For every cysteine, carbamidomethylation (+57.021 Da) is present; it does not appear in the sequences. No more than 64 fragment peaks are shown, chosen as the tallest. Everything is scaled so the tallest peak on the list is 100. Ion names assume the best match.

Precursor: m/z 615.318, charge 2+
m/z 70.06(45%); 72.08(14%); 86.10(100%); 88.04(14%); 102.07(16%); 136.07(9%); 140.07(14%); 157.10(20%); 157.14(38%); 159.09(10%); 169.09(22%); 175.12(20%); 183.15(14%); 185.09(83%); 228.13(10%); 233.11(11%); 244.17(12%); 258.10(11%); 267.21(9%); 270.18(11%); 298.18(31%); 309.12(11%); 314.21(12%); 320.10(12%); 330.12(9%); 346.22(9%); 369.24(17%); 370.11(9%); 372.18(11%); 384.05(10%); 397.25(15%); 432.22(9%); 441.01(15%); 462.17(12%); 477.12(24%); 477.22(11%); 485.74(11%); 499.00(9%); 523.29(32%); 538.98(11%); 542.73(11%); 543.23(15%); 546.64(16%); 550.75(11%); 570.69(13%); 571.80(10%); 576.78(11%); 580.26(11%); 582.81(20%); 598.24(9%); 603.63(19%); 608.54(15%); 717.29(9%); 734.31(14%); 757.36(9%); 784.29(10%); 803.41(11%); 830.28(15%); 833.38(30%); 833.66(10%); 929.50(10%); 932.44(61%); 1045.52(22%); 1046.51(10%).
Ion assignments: imm(P) = 70.06; imm(V) = 72.08; imm(L/I) = 86.10; imm(D) = 88.04; a2+ = 157.10; imm(W) = 159.09; y1+ = 175.12; b2+ = 185.09; a3+ = 270.18; b3+ = 298.18; b4+ = 397.25; y9++ = 571.80; y5-NH3+ = 717.29; y5+ = 734.31; y6+ = 833.38; y7+ = 932.44; y8+ = 1045.52
Sequences that fit:
1) SPIVVDWEER (strong)
Theoretical neutral mass: 1228.6088 Da | Explained intensity: 45% | Backbone bonds with an ion: 6 of 9 | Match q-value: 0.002 | From protein: dolichyl-phosphooligosaccharide-protein glycotransferase (stt3, I3R4Y8) | Protein positions: 774-783 | Neutral mass: 1228.621 Da | Cleavage: one end was not made by the enzyme | Stretches of unproven order: D6-E9

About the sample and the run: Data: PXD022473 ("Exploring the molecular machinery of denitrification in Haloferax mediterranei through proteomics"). Material from Haloferax mediterranei ATCC 33500 was analysed. The peptides result from digestion with trypsin. The fragments were produced by CID.